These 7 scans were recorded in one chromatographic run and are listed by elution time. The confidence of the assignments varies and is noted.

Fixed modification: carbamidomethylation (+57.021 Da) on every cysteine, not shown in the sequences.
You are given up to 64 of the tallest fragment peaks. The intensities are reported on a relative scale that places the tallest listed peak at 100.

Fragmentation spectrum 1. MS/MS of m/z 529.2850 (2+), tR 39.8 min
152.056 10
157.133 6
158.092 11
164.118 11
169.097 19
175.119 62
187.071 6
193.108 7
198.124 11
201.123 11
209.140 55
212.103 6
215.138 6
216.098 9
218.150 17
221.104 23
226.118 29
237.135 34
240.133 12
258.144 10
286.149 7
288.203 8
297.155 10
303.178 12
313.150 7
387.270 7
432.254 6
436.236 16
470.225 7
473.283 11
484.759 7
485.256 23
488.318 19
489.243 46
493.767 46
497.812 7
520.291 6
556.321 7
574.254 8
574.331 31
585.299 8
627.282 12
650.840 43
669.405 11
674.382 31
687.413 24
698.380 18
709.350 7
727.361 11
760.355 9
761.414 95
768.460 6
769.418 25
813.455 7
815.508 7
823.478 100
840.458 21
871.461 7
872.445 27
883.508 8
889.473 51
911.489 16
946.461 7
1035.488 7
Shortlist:
1. APQSGETVIR [0.99]
Chemical formula: C44H76N14O16; Precursor mass error: -0.9 ppm; Matched intensity: 37%; Source protein: Glutamate--tRNA ligase 2 (gltX2, Q5LRH2); Residues: 146-155; Taxon: Ruegeria pomeroyi
Matched peaks:
158.092,y1-17
169.097,b2
175.119,y1
288.203,y2
297.155,b3
313.150,internal-PQS
387.270,y3
436.236,y8-18(2+)
484.759,y9-18(2+)
485.256,y9-17(2+)
488.318,y4
493.767,y9(2+)
674.382,y6
761.414,y7
871.461,y8-18
872.445,y8-17
889.473,y8
Another precursor seems to contribute: ERVEALAAAK/2 at m/z 529.30, with y2 218.150, b2 286.149, b5 585.299, b6 698.380, b7 769.418, b8 840.458, b9 911.489

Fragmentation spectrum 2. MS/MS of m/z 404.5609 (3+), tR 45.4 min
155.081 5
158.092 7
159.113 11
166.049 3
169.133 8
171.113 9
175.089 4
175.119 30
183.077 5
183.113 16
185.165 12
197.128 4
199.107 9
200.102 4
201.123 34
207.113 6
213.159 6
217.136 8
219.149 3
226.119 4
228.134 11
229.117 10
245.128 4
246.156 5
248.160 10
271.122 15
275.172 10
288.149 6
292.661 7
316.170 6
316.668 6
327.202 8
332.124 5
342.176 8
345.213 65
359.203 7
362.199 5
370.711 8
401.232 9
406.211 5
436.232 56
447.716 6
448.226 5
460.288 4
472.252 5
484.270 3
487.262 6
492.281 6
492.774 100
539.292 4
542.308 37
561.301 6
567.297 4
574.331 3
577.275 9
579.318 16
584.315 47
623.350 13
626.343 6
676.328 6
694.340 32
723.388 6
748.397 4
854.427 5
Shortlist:
1. GAVLMRPGAPSR [0.99]
Chemical formula: C51H90N18O14S; Precursor mass error: +0.3 ppm; Matched intensity: 50%; Source protein: NG,NG-dimethylarginine dimethylaminohydrolase, putative (SPOA0064, Q5LLG3); Residues: 80-91; Taxon: Ruegeria pomeroyi
Matched peaks:
155.081,internal-PG
158.092,y1-17
171.113,internal-AV
175.119,y1
185.165,internal-VL-28
207.113,y4-17(2+)
213.159,internal-VL
226.119,internal-PGA
228.134,b3
288.149,internal-MR
292.661,y6(2+)
342.176,y3-17
359.203,y3
362.199,y7-17(2+)
370.711,y7(2+)
401.232,internal-LMR
436.232,y8(2+)
487.262,y5
492.774,y9(2+)
542.308,y10(2+)
584.315,y6
723.388,y7-17
854.427,y8-17

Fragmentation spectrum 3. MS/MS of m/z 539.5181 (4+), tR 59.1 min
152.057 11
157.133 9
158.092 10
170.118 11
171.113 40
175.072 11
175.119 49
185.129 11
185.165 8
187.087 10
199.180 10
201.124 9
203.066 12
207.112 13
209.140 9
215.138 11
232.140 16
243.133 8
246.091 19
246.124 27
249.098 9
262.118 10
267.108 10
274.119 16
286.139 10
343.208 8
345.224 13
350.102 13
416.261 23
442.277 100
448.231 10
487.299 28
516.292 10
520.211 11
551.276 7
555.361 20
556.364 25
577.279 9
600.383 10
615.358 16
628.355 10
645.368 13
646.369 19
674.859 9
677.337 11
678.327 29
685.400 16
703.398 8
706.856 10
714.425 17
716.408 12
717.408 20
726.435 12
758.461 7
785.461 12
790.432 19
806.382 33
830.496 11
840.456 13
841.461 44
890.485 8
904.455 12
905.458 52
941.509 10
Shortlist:
1. GSFNVTHGATM(ox)GGHAVQAAVAR [0.90]
Chemical formula: C90H143N31O29S; Precursor mass error: +2.1 ppm; Matched intensity: 19%; Source protein: acetyl-CoA C-acyltransferase (SPO0773, Q5LVC9); Residues: 20-41; Taxon: Ruegeria pomeroyi
Matched peaks:
158.092,y1-17
175.119,y1
274.119,b3-18
345.224,y3
416.261,y4
487.299,y5
615.358,y6
674.859,y15-64(2+)
706.856,y15(2+)
714.425,y7
785.461,y8

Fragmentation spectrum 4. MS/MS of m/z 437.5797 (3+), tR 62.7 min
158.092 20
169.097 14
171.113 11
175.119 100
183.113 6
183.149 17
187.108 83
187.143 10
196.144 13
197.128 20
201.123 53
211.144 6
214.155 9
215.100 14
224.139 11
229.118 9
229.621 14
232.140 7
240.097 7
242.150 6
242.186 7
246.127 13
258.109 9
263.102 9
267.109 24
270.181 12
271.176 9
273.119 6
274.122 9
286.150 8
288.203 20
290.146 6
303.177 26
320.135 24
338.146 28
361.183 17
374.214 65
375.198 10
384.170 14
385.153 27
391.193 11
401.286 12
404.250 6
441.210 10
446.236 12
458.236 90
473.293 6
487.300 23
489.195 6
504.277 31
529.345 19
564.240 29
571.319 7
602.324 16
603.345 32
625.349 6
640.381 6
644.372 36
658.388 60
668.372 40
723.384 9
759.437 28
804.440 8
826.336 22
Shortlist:
1. QLCLKPLPADR [0.99]
Chemical formula: C57H99N17O16S; Precursor mass error: -0.3 ppm; Matched intensity: 30%; Source protein: Uncharacterized protein (SPO2243, Q5LR86); Residues: 58-68; Taxon: Ruegeria pomeroyi
Matched peaks:
158.092,y1-17
175.119,y1
214.155,a2
224.139,b2-18
229.621,y4(2+)
242.150,b2
273.119,y2-17
290.146,y2
361.183,y3
384.170,b3-18
385.153,b3-17
441.210,y4-17
458.236,y4
571.319,y5
625.349,b5-18
668.372,y6
723.384,b6-17
Another precursor seems to contribute: HEAPEFDIAAGR/3 at m/z 438.21, with y2 232.140, b2 267.109, y3 303.177, b3 338.146, y4 374.214, y5 487.300, b5 564.240, y6 602.324, b7 826.336

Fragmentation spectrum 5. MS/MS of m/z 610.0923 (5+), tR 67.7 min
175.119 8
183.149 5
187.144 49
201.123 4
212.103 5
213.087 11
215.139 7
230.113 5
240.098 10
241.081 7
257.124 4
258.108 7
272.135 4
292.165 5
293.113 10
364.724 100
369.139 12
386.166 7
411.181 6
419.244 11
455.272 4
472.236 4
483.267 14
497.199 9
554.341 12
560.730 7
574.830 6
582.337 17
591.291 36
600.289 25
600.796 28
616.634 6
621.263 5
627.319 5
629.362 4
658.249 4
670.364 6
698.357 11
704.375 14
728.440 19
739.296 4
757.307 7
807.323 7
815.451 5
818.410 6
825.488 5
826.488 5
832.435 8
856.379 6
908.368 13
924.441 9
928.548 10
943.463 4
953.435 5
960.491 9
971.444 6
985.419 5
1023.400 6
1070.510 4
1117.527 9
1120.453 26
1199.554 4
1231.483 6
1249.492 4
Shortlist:
1. TICIHCSVVEPDTGEAYDRDPRGTAVK [0.60]
Matched peaks:
187.144,a2
201.123,y4-17(2+)
212.103,internal-GTA-18
215.139,b2
230.113,internal-GTA
364.724,y7(2+)
411.181,internal-CIH
483.267,internal-PRGTA
582.337,internal-PRGTAV
616.634,y17(3+)
728.440,y7
818.410,y15(2+)
924.441,y17(2+)
953.435,b8-18
971.444,b8
1070.510,b9
1199.554,b10
Another precursor seems to contribute: QEQQIGDLMR/2 at m/z 609.30, with y1 175.119, b2 258.108, b3 386.166, y3 419.244, y5 591.291, y6 704.375, y7 832.435, y8 960.491

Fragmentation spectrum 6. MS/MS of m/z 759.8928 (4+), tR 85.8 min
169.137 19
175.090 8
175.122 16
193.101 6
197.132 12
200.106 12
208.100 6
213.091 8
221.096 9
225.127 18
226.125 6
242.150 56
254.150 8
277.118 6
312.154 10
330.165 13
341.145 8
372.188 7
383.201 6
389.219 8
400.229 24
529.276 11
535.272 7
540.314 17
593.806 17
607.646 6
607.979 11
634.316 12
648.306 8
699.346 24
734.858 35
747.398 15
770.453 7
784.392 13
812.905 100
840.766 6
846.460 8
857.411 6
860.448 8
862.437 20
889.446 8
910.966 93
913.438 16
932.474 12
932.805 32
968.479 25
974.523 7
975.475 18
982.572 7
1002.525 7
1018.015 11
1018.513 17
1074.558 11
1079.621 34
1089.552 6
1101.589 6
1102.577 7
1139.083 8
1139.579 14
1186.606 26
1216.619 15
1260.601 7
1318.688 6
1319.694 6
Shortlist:
1. LQFEGGKELVDPVGVAAQERPGTEEPQR [0.99]
Chemical formula: C131H210N38O45; Precursor mass error: +3.6 ppm; Matched intensity: 68%; Source protein: Efflux ABC transporter, transmembrane ATP-binding protein (SPO3030, Q5LP22); Residues: 615-642; Taxon: Ruegeria pomeroyi
Matched peaks:
175.122,y1
225.127,b2-17
242.150,b2
254.150,internal-PVG
277.118,internal-FE
312.154,internal-VDP
372.188,b3-17
383.201,y3-17
389.219,b3
400.229,y3
529.276,y4
535.272,y9(2+)
607.646,y17(3+)
607.979,y17(3+) M+1
699.346,y12(2+)
734.858,y13(2+)
784.392,y14(2+)
812.905,y15(2+)
862.437,y16(2+)
889.446,b8
910.966,y17(2+)
913.438,y8
932.474,y26(3+)
932.805,y26(3+) M+1
968.479,y18(2+)
974.523,a9
1002.525,b9
1018.015,y19(2+)
1018.513,y19(2+) M+1
1074.558,y20(2+)
1101.589,b10
1102.577,b21-17(2+)
1139.083,y21(2+)
1139.579,y21(2+) M+1
1216.619,b11

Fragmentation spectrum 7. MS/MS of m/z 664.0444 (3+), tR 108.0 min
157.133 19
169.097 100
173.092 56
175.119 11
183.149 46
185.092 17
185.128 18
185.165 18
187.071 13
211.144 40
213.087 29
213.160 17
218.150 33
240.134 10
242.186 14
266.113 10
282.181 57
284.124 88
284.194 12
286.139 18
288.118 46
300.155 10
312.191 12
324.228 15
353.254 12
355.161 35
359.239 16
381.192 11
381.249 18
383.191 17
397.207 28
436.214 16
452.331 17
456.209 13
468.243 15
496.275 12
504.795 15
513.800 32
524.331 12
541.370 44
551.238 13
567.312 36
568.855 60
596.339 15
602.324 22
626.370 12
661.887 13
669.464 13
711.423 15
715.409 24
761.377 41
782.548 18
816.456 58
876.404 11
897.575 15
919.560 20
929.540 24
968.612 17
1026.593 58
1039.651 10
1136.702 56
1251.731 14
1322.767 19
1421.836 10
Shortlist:
1. TADPAIVADPAADLKPLLKA [0.99]
Chemical formula: C90H152N22O28; Precursor mass error: -1.6 ppm; Matched intensity: 52%; Source protein: Pyridine nucleotide-disulfide oxidoreductase family protein (SPO3737, Q5LM27); Residues: 384-403; Taxon: Ruegeria pomeroyi
Matched peaks:
173.092,b2
218.150,y2
240.134,internal-PAA
282.181,internal-PAI
284.124,internal-ADP
284.194,internal-AIV
286.139,internal-VAD
288.118,b3
300.155,internal-ADL
324.228,internal-PLL
355.161,internal-ADPA
381.249,internal-PAIV
383.191,internal-VADP
397.207,internal-DPAI
456.209,b5
468.243,internal-PAADL
541.370,y5
567.312,internal-PAIVAD
568.855,y11(2+)
596.339,internal-PAADLK
626.370,y12(2+)
661.887,y13(2+)
669.464,y6
711.423,y14(2+)
782.548,y7
897.575,y8
968.612,y9
1039.651,y10
1136.702,y11
1251.731,y12
1322.767,y13
1421.836,y14
Another precursor seems to contribute: AISELGIYPAVDPLDSSSR/3 at m/z 664.01, with y1 175.119, b2 185.128, y4 436.214, y5 551.238, y7 761.377, y8 876.404

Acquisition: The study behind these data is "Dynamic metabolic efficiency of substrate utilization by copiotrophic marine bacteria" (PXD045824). The study covers Alteromonas macleodii and Ruegeria pomeroyi DSS-3. Sample details: strain: DSS-3; material: cells; medium: glucose + acetate. Proteolytic enzyme: trypsin. Spectra from Orbitrap Fusion.